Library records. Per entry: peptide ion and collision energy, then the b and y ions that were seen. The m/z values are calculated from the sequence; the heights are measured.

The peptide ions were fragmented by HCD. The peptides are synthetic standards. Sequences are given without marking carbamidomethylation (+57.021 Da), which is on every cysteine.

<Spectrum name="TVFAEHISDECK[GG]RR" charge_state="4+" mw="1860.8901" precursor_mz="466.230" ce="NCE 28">
<mz_array>554.599 722.341 505.576 589.291 657.820 532.749 757.860 431.719 201.123 438.883 481.897 587.621 367.198 175.119</mz_array>
<intensity_array>100 18 16 16 16 13 12 11 10 9 6 6 2 1</intensity_array>
<assignment>"y12+++" "y10++" "y11+++" "y8++" "y9++" "y7++" "y11++" "y5++" "b2" "y9+++" "y10+++" "y13+++" "y4++" "y1"</assignment>
</Spectrum>

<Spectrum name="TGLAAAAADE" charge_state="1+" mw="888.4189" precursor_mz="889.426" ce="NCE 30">
<mz_array>485.272 414.235 556.309 343.198 272.160 263.087 627.346 159.076 476.199 148.060</mz_array>
<intensity_array>100 82 68 49 44 32 21 19 14 13</intensity_array>
<assignment>"b6" "b5" "b7" "b4" "b3" "y2" "b8" "b2" "y5" "y1"</assignment>
</Spectrum>

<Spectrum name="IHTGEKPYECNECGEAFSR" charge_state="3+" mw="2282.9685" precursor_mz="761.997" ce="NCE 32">
<mz_array>251.150 1017.420 826.351 666.321 1618.626 480.257 955.394 809.817 1069.437 1229.467 966.896 409.219 352.198 873.864 262.151 1358.510 175.119 609.299 938.385 538.262 413.679 729.820 1055.516 1521.573 528.261 608.277 615.237 926.473 1085.949 1329.589 1458.632</mz_array>
<intensity_array>100 51 45 37 29 25 20 16 16 15 13 12 11 11 9 9 7 7 5 4 3 3 3 3 2 2 2 2 2 1 1</intensity_array>
<assignment>"b2" "y17++" "y7" "y6" "y13" "y4" "y8" "y13++" "y9" "y10" "y16++" "y3" "b3" "y14++" "y2" "y11" "y1" "y5" "y15++" "b5" "y7++" "b12++" "b9" "y12" "b9++" "b10++" "y10++" "b8" "y18++" "b11" "b12"</assignment>
</Spectrum>

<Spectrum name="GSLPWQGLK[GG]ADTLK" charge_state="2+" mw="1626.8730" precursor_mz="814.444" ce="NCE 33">
<mz_array>685.875 959.552 1087.611 1370.743 789.446 1273.690 547.309 902.531 361.245 637.349 147.113 476.271 742.417 260.197 258.145 355.198</mz_array>
<intensity_array>100 90 52 47 28 27 20 16 15 15 14 14 8 7 6 5</intensity_array>
<assignment>"y11++" "y8" "y9" "y11" "y6" "y10" "y5" "y7" "y3" "y10++" "y1" "y4" "y12++" "y2" "b3" "b4"</assignment>
</Spectrum>

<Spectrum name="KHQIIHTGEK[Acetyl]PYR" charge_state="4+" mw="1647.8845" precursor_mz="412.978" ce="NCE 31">
<mz_array>435.235 175.119 338.182 522.783 218.121 757.447 266.161 394.220 429.751 507.304 605.341 303.174 620.388</mz_array>
<intensity_array>100 23 22 16 15 5 4 4 3 3 3 1 1</intensity_array>
<assignment>"y3" "y1" "y2" "b9++" "y3++" "b6" "b2" "b3" "b7++" "b4" "y4" "y4++" "b5"</assignment>
</Spectrum>